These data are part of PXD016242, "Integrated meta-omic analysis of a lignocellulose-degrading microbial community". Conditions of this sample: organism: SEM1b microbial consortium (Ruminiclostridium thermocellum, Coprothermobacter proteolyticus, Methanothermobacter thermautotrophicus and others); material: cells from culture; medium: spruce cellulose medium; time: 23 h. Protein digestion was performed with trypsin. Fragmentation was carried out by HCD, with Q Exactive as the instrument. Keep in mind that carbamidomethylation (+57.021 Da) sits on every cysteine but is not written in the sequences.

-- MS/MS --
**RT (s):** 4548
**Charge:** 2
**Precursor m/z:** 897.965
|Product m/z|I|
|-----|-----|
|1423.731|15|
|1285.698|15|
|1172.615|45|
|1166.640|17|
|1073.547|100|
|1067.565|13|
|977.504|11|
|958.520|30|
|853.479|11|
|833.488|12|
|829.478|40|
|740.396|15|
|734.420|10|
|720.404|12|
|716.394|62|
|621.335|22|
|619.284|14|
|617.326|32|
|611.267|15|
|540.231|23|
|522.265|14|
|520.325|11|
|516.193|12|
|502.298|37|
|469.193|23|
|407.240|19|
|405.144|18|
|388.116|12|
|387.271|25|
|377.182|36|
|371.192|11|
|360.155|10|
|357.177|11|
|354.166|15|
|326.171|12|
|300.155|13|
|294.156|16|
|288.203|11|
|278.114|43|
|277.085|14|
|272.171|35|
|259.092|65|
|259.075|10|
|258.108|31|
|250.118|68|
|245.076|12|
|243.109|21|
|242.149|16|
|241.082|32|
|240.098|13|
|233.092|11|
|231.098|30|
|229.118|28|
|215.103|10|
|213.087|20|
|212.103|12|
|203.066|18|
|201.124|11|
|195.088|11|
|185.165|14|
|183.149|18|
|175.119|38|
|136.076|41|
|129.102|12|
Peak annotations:
ion	m/z
y(7)+	740.396
y(8)+	853.479
y(10)+	1067.565
y(11)+	1166.640
y(14)+	1423.731
b(2)+	259.092
y(2)-H2O+	229.118
b(2)-H2O+	241.082
b(3)-H2O+	354.166
b(4)-H2O+	469.193
b(5)-H2O+	540.231
b(6)-H2O+	611.267
a(2)+	231.098
AAV internal	242.149
DAA internal	258.108
GHV internal	294.156
IDA internal	300.155
DAAV internal	357.177
IDAA internal	371.192
VLGH internal	407.240
Proposed sequence: EEIDAAVDVLGHVISDL (90%)
PTMs: none
Elemental formula: C78H127N19O29
Bond coverage: 6 of 16
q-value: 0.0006
Protein match: Acetylornithine aminotransferase (argD, O27392)
Protein positions: 374-390
Observed mass: 1793.915 Da
Residues whose order the peaks leave open: D4-A6, D8-V9, G11-L17